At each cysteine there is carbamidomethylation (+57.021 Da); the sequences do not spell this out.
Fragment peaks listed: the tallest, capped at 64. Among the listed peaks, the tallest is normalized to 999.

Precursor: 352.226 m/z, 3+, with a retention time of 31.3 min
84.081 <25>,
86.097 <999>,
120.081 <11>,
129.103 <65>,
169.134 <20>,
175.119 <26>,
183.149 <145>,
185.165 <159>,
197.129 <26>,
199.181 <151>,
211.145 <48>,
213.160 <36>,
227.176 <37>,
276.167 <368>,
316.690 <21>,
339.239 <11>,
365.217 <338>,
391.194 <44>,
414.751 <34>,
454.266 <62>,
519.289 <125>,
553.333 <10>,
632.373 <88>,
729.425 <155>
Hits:
1) IIVPLKDTR, 0.99
Chemical formula: C48H87N13O13
Calculated monoisotopic mass: 1053.6546 Da
Explained intensity: 97%
Bonds covered: 7 of 8
Observed mass: 1053.656 Da
Order not fixed by the main ion series: none
What each peak is: 175.12 [y1]; 276.17 [y2]; 391.19 [y3]; 519.29 [y4]; 632.37 [y5]; 316.69 [y5(2+)]; 729.43 [y6]; 365.22 [y6(2+)]; 414.75 [y7(2+)]; 227.18 [b2]; 199.18 [a2]; 169.13 [int. VP-28]; 183.15 [int. PL-28]; 185.17 [int. IV-28]; 197.13 [int. VP]; 211.15 [int. PL]; 213.16 [int. IV]; 339.24 [int. PLK]; 454.27 [int. PLKD]; 84.08 [immonium K-17]; 86.10 [immonium L/I]

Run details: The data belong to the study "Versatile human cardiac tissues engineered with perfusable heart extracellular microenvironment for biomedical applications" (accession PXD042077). Species: Sus scrofa domesticus. Experimental condition: material: decellularized heart extracellular matrix hydrogel. The digest was prepared with trypsin. MS instrument: Q Exactive HF | fragmentation: HCD.